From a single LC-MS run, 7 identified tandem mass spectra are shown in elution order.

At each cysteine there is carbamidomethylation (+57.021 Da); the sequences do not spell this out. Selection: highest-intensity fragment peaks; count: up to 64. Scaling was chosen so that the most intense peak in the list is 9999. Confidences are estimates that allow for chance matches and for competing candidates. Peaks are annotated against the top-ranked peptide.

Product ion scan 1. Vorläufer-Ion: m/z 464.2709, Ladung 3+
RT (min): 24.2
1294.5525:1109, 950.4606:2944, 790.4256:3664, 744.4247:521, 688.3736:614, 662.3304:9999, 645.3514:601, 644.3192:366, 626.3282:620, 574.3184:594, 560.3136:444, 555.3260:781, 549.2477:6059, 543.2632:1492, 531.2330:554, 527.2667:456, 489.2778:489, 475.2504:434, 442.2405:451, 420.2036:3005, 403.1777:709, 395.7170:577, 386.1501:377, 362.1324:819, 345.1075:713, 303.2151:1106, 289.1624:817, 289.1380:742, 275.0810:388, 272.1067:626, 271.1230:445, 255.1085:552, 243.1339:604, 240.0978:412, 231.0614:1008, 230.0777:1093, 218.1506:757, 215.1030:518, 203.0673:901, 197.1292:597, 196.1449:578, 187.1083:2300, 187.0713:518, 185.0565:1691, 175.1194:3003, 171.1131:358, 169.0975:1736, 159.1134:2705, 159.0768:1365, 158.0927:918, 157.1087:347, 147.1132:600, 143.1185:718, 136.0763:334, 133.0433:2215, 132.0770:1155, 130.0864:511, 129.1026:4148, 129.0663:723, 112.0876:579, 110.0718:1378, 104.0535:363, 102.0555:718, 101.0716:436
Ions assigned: y1 +R at 175.12; y4 +HQS at 527.27; y5 +V at 626.33; b4 at 442.24; b5 +I at 555.33; y1-H2O at 157.11; y1-NH3 at 158.09; y10-H2O^2 at 560.31; imm Q at 101.07; imm H at 110.07; imm R-NH3 at 112.09
Sequence: RPSTIPLVHQSR 90%
Modifications: none | Elemental formula: C60H103N21O17 | Share of listed intensity explained: 12%
Likely interfering peptide: VDDNCKLEMNR/3 at m/z 465.21, with b2 at 215.10; y2 at 289.16; y3 at 420.20; y4 at 549.25; y5 at 662.33; y6 at 790.43; y10 at 1294.55

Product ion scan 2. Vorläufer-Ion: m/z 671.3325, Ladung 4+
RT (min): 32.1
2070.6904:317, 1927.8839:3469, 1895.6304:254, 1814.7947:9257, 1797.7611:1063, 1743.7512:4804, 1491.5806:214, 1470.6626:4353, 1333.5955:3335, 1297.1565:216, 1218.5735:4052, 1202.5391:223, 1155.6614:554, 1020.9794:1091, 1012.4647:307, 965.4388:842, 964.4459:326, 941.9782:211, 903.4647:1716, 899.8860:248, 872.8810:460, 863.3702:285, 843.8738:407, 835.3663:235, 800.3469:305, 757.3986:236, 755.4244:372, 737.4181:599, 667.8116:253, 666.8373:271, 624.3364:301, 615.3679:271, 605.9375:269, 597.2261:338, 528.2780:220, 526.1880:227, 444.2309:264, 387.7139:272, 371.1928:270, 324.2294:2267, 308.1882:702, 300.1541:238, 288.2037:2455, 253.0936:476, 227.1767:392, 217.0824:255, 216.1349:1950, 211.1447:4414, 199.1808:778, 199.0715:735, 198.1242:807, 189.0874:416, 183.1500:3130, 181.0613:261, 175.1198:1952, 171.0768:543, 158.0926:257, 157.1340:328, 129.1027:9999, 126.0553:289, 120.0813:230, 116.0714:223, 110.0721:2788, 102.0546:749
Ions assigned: y1 +R at 175.12; y2 +I at 288.20; y6^2 at 387.71; y7 +E at 903.46; y10 +AED at 1218.57; y11 +D at 1333.60; y12 +H at 1470.66; y13^2 +E at 800.35; y14^2 +S at 843.87; y15 +G at 1743.75; y16 +A at 1814.79; y17 +I at 1927.88; y17^2 at 964.45; y18^2 +L at 1020.98; b2 +ES at 217.08; b7 at 755.42; y1-NH3 at 158.09; y6-NH3 at 757.40; y14-NH3^2 at 835.37; y15-H2O^2 at 863.37; y16-NH3 at 1797.76; y18-NH3^2 at 1012.46; b2-H2O at 199.07; b6-H2O at 624.34; b7-H2O at 737.42; a1 at 102.05; a2 at 189.09; prec-H2O^4 at 666.84; int. PL-CO at 183.15; int. SK-H2O at 198.12; int. LL-CO at 199.18; int. PL at 211.14; int. SK at 216.13; int. LL at 227.18; int. HD at 253.09; int. PLL at 324.23; imm H at 110.07
Sequence: ESSKPLLIAGSEHDAEDENSREIR 99%
Modifications: none | Elemental formula: C110H180N34O44 | Share of listed intensity explained: 77%

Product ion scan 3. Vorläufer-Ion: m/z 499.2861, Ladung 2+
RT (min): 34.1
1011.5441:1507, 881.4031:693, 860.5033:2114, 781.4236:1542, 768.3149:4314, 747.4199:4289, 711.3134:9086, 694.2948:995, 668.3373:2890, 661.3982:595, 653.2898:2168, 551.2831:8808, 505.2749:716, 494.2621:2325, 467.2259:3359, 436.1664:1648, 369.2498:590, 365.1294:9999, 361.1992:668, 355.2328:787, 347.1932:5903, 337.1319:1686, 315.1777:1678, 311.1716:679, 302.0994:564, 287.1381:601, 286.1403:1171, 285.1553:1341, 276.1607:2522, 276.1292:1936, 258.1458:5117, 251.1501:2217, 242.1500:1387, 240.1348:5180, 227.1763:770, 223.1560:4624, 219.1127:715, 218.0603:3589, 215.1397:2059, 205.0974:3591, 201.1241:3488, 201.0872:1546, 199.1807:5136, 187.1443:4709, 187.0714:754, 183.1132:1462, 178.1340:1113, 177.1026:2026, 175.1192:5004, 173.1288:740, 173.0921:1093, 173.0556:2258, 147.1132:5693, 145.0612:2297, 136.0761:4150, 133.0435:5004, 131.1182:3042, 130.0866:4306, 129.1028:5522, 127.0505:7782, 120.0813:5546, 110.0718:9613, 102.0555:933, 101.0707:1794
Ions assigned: y1 +R at 175.12; y6 at 747.42; y7 +L at 860.50; b2 +HL at 251.15; b3-H2O at 361.20; a2 at 223.16; imm Q at 101.07; imm H at 110.07
Sequence: HLQLIMSR 90%
Modifications: none | Elemental formula: C43H76N14O11S | Share of listed intensity explained: 16%
Likely interfering peptide: GDLCGFAEK/2 at m/z 498.73, with y1 at 147.11; b2 at 173.06; b3 at 286.14; y3 at 347.19; y4 at 494.26; y5 at 551.28; y6 at 711.31

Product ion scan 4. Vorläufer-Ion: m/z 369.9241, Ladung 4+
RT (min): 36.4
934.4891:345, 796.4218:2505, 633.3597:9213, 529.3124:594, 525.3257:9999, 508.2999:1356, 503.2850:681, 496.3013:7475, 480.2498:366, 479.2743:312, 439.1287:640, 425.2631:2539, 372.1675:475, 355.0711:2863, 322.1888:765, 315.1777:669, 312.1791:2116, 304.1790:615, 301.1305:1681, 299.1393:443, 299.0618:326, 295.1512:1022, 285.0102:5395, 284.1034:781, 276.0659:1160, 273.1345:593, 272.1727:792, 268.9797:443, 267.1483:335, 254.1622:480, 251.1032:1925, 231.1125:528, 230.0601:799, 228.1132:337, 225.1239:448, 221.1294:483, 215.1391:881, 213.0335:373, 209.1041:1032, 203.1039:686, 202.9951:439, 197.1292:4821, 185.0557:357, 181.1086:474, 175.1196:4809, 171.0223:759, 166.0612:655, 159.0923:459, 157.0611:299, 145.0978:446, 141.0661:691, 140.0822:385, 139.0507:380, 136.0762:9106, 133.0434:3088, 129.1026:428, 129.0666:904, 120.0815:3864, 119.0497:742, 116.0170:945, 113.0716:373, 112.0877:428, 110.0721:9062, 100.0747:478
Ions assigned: y1 +R at 175.12; y2 +H at 312.18; y3 +I at 425.26; y4 +A at 496.30; y5 +H at 633.36; y6 +Y at 796.42; y7^2 +Y at 480.25; y2-NH3 at 295.15; y4-NH3 at 479.27; b2-H2O at 225.12; a2 at 215.14; int. HA-CO at 181.11; int. HA at 209.10; int. YH-CO at 273.13; int. CD at 276.07; int. YH at 301.13; int. HAI at 322.19; int. YHA at 372.17; int. CDY at 439.13; imm H at 110.07; imm R-NH3 at 112.09; imm C(cam) at 133.04; imm Y at 136.08
Sequence: ELCDYYHAIHR 99%
Modifications: only the fixed ones | Elemental formula: C65H93N19O19S | Share of listed intensity explained: 55%

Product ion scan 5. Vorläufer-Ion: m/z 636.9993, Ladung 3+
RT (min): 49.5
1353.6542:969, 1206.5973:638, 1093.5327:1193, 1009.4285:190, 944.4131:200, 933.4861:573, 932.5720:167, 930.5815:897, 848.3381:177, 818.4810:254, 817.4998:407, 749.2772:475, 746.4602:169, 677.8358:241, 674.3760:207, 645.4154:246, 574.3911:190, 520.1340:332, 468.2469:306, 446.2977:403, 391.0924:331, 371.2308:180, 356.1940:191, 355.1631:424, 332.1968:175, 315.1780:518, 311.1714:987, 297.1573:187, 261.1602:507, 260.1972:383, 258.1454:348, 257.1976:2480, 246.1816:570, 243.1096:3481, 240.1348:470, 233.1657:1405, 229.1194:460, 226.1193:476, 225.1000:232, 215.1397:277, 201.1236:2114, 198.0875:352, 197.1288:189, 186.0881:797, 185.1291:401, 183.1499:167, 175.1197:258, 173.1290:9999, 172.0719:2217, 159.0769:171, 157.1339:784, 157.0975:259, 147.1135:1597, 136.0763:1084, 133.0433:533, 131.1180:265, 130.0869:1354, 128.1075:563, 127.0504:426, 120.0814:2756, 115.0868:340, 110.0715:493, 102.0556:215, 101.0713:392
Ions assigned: y1 +K at 147.11; y2 +V at 246.18; y3^2 +V at 173.13; y4 +T at 446.30; y5 +K at 574.39; y8 +DDE at 933.49; y9 +C at 1093.53; y10 +L at 1206.60; y11 +F at 1353.65; b2 +SL at 201.12; b3 +G at 258.15; y1-NH3 at 130.09; y4-NH3^2 at 215.14; b3-H2O at 240.13; b4-NH3 at 355.16; int. AI-CO at 157.13; int. GN at 172.07; int. AI at 185.13; int. NA at 186.09; int. IF-CO at 233.17; int. GNA at 243.11; int. IF at 261.16; int. AIF at 332.20; int. LGNA at 356.19; int. CDD at 391.09; int. CDDE at 520.13; imm E at 102.06; imm F at 120.08; imm C(cam) at 133.04
Sequence: SLGNAIFLCDDEKTVVK 99%
Modifications: only the fixed ones | Elemental formula: C83H137N21O28S | Share of listed intensity explained: 70%

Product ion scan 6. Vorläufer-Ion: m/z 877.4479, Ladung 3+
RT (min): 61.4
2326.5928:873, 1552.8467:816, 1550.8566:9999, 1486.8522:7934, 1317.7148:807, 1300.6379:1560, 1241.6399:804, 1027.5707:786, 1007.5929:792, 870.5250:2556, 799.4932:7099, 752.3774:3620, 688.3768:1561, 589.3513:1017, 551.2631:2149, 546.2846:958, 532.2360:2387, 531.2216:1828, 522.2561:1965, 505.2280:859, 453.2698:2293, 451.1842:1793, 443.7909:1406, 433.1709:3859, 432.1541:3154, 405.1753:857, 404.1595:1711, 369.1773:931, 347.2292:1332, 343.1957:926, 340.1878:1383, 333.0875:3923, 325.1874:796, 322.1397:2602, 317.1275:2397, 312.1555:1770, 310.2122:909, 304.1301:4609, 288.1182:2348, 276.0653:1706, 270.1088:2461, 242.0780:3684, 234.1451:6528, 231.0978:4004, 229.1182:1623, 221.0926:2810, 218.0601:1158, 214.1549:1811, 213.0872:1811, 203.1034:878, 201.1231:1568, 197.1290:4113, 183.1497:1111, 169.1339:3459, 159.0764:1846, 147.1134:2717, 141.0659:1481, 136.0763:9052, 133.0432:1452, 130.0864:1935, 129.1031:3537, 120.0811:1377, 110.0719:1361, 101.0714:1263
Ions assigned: y1 +K at 147.11; y2 +S at 234.15; y3 +I at 347.23; y5 +EL at 589.35; y7 +PI at 799.49; y8 +A at 870.53; y9 +H at 1007.59; y11 +SM[Oxidation] at 1241.64; y14 +PVL at 1550.86; b2 +YG at 221.09; b3 +T at 322.14; b4 +E at 451.18; y1-H2O at 129.10; y1-NH3 at 130.09; b3-H2O at 304.13; b4-H2O at 433.17; b5-H2O at 532.24; int. GT-H2O at 141.07; int. GT at 159.08; int. VP-CO at 169.13; int. VP at 197.13; int. LS at 201.12; int. TE-CO at 203.10; int. TE-H2O at 213.09; int. CG at 218.06; int. EV at 229.12; int. TE at 231.10; int. GTE-H2O at 270.11; int. DC at 276.07; int. GTE at 288.12; int. PVL at 310.21; int. CGV at 317.13; int. DCG at 333.09; int. PIE at 340.19; int. VDCG at 432.15; int. PIEL at 453.27; imm H at 110.07; imm C(cam) at 133.04; imm Y at 136.08
Sequence: YGTEVVDCGVPVLSM[Oxidation]HAPIELISK 99%
Modifications: oxidation on M15 | Elemental formula: C116H188N28O37S2 | Share of listed intensity explained: 72%

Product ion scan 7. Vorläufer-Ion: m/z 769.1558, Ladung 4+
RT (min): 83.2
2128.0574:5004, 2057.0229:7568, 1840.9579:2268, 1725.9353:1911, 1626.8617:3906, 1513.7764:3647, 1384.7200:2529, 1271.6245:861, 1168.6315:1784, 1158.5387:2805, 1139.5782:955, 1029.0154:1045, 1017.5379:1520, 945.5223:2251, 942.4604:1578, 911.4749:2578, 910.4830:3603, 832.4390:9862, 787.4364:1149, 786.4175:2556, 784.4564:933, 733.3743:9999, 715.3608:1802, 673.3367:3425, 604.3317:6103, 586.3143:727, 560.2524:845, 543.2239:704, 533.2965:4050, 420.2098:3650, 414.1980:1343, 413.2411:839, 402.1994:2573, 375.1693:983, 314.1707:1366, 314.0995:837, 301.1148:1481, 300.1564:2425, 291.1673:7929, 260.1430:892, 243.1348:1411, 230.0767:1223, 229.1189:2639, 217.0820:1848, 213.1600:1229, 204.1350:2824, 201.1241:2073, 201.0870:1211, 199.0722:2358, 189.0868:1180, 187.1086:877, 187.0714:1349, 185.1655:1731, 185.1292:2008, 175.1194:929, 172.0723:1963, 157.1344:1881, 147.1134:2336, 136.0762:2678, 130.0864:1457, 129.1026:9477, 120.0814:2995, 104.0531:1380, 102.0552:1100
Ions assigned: y1 +K at 147.11; y2 +G at 204.14; y3 +S at 291.17; y4 +E at 420.21; y5 +L at 533.30; y6 +A at 604.33; y7 +E at 733.37; y8 +V at 832.44; y9 +L at 945.52; b2 +MK at 260.14; b3 +D at 375.17; b5 +NA at 560.25; b6 +I at 673.34; b7 +L at 786.42; b11^2 at 586.31; b13 +RG at 1384.72; b14 +E at 1513.78; b15 +L at 1626.86; b16 +V at 1725.94; b17 +D at 1840.96; b19 +TD at 2057.02; b19^2 at 1029.02; b20 +A at 2128.06; y1-H2O at 129.10; y1-NH3 at 130.09; y2-NH3 at 187.11; y4-H2O at 402.20; y7-H2O at 715.36; b5-NH3 at 543.22; int. AI-CO at 157.13; int. AI at 185.13; int. LV-CO at 185.17; int. GE at 187.07; int. DT-CO at 189.09; int. DT-H2O at 199.07; int. EA at 201.09; int. VE-CO at 201.12; int. LV at 213.16; int. DT at 217.08; int. VE at 229.12; int. DN at 230.08; int. EL at 243.13; int. GEL at 300.16; int. DNA at 301.11; int. EAL at 314.17; int. ALVE at 413.24; int. DNAI at 414.20; imm E at 102.06; imm M at 104.05
Sequence: MKDNAILINTGRGELVDTDALVEALESGK at M+1 90%
Modifications: none | Elemental formula: C130H222N36O47S | Share of listed intensity explained: 83%

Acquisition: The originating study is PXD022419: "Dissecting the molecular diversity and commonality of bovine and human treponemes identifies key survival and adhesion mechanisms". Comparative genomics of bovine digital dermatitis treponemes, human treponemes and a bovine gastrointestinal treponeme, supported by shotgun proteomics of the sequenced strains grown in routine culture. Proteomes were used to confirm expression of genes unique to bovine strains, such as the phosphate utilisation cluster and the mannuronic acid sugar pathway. Conditions of this sample: material: cell pellet. Protease: trypsin. Spectrometer: Q Exactive.